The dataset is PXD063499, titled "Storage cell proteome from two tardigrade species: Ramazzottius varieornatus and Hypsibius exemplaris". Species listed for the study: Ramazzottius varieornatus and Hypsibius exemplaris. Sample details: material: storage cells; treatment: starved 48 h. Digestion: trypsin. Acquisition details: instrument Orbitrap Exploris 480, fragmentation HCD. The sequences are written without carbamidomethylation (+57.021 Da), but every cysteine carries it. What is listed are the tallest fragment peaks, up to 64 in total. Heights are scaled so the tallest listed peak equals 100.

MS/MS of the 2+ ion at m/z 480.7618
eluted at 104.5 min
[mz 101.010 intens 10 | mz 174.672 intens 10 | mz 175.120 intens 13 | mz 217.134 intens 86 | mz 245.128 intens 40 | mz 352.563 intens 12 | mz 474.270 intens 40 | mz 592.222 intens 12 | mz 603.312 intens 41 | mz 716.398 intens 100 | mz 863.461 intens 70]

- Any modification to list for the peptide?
  No reportable modification.

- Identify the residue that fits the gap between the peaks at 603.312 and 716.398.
  A difference of 113.086 is observed; it matches leucine or isoleucine (L/I), residue mass 113.084.

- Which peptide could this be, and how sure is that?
  PFLEGLER 99%

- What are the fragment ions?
  175.120 = y1, 217.134 = a2, 245.128 = b2, 474.270 = y4, 603.312 = y5, 716.398 = y6, 863.461 = y7

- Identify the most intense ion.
  m/z 716.398: y6, the last 6 residues (LEGLER), charge 1+.

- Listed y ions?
  y1, y4, y5, y6 and y7.